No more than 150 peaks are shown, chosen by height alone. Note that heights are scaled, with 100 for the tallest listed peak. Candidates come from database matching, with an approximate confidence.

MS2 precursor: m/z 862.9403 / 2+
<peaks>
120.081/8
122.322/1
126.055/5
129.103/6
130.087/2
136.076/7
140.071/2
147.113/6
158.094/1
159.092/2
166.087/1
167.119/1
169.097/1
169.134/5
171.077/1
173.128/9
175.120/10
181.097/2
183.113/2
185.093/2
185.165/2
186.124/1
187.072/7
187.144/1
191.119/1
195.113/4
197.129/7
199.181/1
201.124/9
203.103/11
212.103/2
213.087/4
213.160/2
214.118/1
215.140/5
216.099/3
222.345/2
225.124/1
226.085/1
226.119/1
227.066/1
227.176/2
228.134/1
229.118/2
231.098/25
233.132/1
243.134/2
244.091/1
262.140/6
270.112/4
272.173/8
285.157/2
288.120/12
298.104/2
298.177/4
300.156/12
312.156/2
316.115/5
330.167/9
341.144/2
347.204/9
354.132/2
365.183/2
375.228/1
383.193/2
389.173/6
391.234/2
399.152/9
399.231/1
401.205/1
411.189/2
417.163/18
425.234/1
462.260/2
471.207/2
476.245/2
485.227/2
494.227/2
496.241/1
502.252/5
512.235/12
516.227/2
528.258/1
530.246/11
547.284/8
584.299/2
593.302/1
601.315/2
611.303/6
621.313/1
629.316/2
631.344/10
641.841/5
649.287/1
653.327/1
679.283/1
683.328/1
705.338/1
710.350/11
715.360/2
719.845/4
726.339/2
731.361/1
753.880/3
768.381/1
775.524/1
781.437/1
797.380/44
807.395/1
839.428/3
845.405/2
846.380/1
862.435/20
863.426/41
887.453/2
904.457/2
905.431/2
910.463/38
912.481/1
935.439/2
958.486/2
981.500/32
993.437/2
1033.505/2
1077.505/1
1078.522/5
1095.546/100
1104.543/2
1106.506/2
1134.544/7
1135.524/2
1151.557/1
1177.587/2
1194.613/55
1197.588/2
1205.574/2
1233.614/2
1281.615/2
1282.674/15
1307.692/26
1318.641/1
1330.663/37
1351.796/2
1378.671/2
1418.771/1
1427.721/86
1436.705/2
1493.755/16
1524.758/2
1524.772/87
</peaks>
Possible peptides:
1. SLPPPVTEWQQSIDK (0.90)
Mods: none | Molecular formula: C78H121N19O25 | Precursor error: -7.0 ppm | Bonds covered: 11 of 14 | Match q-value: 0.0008 | Protein match: Phosphatidylethanolamine N-methyltransferase (SMACR_03788, A0A8S9A0Q1) | Position in protein: 614-628 | Measured neutral mass: 1723.866 Da
Labelled peaks:
  129.103 y_1-H2O
  130.087 y_1-NH3
  147.113 y_1
  159.092 Imm-W
  173.128 a_2
  183.113 b_2-H2O
  201.124 b_2
  262.140 y_2
  298.177 b_3
  312.156 internal VTE-H2O
  330.167 internal VTE
  375.228 y_3
  391.234 internal PPPV
  462.260 y_4
  710.350 internal PPVTEW
  753.880 y_13-H2O++
  904.457 y_7
  1033.505 y_8
  1134.544 y_9
  1233.614 y_10
  1330.663 y_11
  1427.721 y_12
  1524.772 y_13

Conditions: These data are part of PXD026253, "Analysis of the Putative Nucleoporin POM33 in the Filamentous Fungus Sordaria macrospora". The sample material stems from Sordaria macrospora. Digestion protease: trypsin. The data come from Q Exactive HF. Fragment m/z values are singly charged equivalents where a charge could be assigned, and as recorded otherwise.